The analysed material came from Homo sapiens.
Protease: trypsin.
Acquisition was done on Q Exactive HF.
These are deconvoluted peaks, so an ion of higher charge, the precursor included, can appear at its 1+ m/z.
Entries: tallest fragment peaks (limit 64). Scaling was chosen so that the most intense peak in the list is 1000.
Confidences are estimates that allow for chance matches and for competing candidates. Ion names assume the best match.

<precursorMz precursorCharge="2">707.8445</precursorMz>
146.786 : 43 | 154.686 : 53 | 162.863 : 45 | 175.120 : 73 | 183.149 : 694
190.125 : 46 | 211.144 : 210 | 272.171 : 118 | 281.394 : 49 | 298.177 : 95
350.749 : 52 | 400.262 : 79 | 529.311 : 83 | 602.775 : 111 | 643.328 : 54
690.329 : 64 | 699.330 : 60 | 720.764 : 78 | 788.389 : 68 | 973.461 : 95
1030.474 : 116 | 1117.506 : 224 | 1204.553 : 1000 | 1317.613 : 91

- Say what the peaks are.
  175.120 = y1, 183.149 = a2, 211.144 = b2, 272.171 = y2, 298.177 = b3, 400.262 = y3, 529.311 = y4, 602.775 = y11²⁺, 699.330 = prec-NH3²⁺, 973.461 = y8, 1030.474 = y9, 1117.506 = y10, 1204.553 = y11, 1317.613 = y12

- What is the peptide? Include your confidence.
  PLSSGGEEEEKPR
Assignment confidence: 0.99
Alternative assignments: none found

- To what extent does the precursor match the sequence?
  Using the theoretical m/z of 707.8441, one obtains an error of +0.6 ppm.

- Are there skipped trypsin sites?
  No missed cleavages.

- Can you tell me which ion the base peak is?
  Peak at m/z 1204.553, assigned y11: the last 11 residues (SSGGEEEEKPR), charge 1+.